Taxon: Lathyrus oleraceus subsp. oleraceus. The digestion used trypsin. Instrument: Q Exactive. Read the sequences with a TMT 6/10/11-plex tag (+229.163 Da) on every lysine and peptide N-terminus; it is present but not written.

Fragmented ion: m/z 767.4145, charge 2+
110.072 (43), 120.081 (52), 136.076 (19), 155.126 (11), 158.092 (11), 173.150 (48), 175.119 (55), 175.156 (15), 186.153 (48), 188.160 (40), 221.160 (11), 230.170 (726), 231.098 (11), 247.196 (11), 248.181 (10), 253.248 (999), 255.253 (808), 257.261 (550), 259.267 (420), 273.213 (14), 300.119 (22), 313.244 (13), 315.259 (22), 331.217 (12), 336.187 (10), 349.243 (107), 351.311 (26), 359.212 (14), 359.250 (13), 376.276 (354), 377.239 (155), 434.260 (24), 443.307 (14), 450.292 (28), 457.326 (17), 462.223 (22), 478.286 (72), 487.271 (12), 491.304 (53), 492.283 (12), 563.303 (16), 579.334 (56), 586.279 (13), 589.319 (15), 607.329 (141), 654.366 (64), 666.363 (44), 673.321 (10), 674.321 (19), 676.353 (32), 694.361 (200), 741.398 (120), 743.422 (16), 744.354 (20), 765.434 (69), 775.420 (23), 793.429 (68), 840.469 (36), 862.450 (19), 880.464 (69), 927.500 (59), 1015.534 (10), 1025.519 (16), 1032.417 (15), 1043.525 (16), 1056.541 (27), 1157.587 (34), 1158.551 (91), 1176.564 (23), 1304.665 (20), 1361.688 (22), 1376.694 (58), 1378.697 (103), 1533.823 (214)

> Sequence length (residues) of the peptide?
9 residues.

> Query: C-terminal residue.
K (lysine).

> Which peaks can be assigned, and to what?
y1 +K 376.276, y2 +D 491.304, y3 +Y 654.366, y4 +S 741.398, y5 +V 840.469, y6 +S 927.500, y7 +E 1056.541, y8 +T 1157.587, b1 +F 377.239, b2 +T 478.286, b3 +E 607.329, b4 +S 694.361, b5 +V 793.429, b6 +S 880.464, b7 +Y 1043.525, b8 +D 1158.551, y1-NH3 359.250, b3-H2O 589.319, b4-H2O 676.353, b5-H2O 775.420, b6-H2O 862.450, b7-H2O 1025.519, a1 349.243, a2 450.292, a3 579.334, a4 666.363, a5 765.434, a7 1015.534, prec 1533.823, Imm-F 120.081, Imm-Y 136.076, intact tag 230.170

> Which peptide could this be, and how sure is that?
FTESVSYDK 99%

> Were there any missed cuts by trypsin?
Zero.

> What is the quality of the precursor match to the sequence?
The computed m/z is 767.4137; the error is therefore +1.1 ppm.

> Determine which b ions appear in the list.
b1, b2, b3, b4, b5, b6, b7 and b8.

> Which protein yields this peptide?
argininosuccinate lyase (KIW84_051596, A0A9D5AG87, Pisum sativum), residues 94 to 102.